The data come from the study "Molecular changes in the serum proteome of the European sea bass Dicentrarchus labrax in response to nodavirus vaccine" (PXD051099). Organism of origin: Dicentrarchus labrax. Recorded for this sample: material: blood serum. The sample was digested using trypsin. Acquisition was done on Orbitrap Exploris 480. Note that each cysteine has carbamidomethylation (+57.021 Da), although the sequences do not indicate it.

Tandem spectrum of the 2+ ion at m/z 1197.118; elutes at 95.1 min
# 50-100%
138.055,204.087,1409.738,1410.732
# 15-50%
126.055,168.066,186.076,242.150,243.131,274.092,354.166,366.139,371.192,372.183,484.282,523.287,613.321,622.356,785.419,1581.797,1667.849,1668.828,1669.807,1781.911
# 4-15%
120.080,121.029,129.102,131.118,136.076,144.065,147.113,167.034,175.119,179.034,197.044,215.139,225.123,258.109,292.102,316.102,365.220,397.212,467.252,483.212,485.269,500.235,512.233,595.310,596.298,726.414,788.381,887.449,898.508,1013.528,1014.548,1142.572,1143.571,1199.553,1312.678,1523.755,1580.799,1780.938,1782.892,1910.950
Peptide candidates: {"LQELEISGNPGLEDLYVGTFAK": "almost certain"}
What each peak is: 1410.732 y13 13C, 1409.738 y13, 371.192 b3, 242.150 b2, 523.287 y5, 1667.849 y16, 1581.797 y15 13C, 613.321 b5, 622.356 y6, 785.419 y7, 484.282 b4, 354.166 b3-NH3, 1580.799 y15, 225.123 b2-NH3, 898.508 y8, 500.235 internal QELE, 129.102 y1-H2O, 136.076 immonium Y, 512.233 internal PGLED, 1910.950 b18-NH3, 1143.571 y10 13C, 1142.572 y10, 1013.528 y9, 596.298 b5-NH3, 365.220 y3, 726.414 b6, 1523.755 y14, 147.113 y1, 467.252 b4-NH3, 1312.678 y12, 120.080 immonium F, 595.310 b5-H2O